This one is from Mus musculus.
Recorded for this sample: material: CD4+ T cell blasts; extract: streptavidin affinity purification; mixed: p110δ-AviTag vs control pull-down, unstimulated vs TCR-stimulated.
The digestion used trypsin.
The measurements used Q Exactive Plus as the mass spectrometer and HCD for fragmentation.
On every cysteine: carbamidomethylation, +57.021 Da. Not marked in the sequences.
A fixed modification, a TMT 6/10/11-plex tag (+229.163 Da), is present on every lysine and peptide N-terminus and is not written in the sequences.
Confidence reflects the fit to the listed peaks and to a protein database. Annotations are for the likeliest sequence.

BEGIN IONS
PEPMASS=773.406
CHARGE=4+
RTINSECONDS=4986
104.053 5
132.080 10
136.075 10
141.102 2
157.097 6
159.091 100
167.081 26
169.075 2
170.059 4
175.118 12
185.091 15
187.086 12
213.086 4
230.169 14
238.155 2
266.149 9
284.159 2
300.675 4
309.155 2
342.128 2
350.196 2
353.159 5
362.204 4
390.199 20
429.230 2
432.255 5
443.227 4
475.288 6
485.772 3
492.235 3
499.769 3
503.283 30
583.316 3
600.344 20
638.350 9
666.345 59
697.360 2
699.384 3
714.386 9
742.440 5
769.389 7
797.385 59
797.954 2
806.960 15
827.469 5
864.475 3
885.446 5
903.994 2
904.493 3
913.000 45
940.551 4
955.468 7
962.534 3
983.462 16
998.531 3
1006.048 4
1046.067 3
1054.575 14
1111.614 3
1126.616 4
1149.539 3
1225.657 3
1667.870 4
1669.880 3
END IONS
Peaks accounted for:
- 175.118: y1
- 432.255: y4
- 600.344: y6
- 300.675: y6(2+)
- 714.386: y7
- 827.469: y8
- 940.551: y9
- 1126.616: y11
- 742.440: y12(2+)
- 806.960: y13(2+)
- 864.475: y14(2+)
- 913.000: y15(2+)
- 962.534: y16(2+)
- 1006.048: y17(2+)
- 1054.575: y18(2+)
- 390.199: b1
- 503.283: b2
- 666.345: b3
- 797.385: b4
- 983.462: b5
- 583.316: y6-NH3
- 697.360: y7-NH3
- 797.954: y13-H2O(2+)
- 903.994: y15-H2O(2+)
- 904.493: y15-NH3(2+)
- 1046.067: y18-NH3(2+)
- 1149.539: b7-H2O
- 362.204: a1
- 475.288: a2
- 638.350: a3
- 769.389: a4
- 955.468: a5
- 157.097: int. PS-CO
- 167.081: int. PS-H2O
- 185.091: int. PS
- 213.086: int. PD
- 266.149: int. PSV-H2O
- 284.159: int. PSV
- 342.128: int. PDE
- 699.384: int. PDEK
- 885.446: int. PDEKGE
- 104.053: M immonium
- 136.075: Y immonium
- 159.091: W immonium
- 230.169: tag ion
ID: CLYMWPSVPDEKGELLNPAGTVR (99%)
Formula: C133[13C]8H222N32[15N]2O39S2